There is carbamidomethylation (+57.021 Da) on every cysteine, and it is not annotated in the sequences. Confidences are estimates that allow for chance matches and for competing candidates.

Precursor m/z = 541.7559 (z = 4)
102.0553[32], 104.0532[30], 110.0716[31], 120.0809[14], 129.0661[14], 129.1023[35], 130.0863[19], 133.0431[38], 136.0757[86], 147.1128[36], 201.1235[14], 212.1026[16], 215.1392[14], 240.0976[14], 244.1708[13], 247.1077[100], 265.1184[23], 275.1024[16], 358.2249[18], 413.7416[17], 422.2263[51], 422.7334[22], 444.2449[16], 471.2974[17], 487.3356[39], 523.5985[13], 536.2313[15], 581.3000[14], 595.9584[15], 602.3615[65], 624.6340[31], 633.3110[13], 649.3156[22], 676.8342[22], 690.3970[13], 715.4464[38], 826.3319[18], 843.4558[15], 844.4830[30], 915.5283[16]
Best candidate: EYSSEHQAADMAEIDARLK
Certainty: 0.99
Molecular formula: C90H142N26O34S; Calculated mass: 2162.9902 Da; Error: +2.0 ppm; Matched intensity: 56%; Bond coverage: 9 of 18; Order not shown by the fragments: E1-Y2, S3-E5, H6-A9, D10-M11, A16-L18
Peak annotations: 102.0553 is a1, 104.0532 is immonium M, 110.0716 is immonium H, 129.1023 is y1-H2O, 130.0863 is y1-NH3, 136.0757 is immonium Y, 147.1128 is y1, 244.1708 is y4++, 265.1184 is a2, 275.1024 is b2-H2O, 358.2249 is y6++, 413.7416 is y7-H2O++, 487.3356 is y4, 523.5985 is y14+++, 581.3000 is y10++, 602.3615 is y5, 624.6340 is y17+++, 715.4464 is y6, 844.4830 is y7, 915.5283 is y8

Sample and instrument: Species of origin: Homo sapiens. Sample details: material: colorectal tissue, microdissected cells (FFPE); clinical group: adenoma. Digestion: trypsin. Fragmentation method: HCD.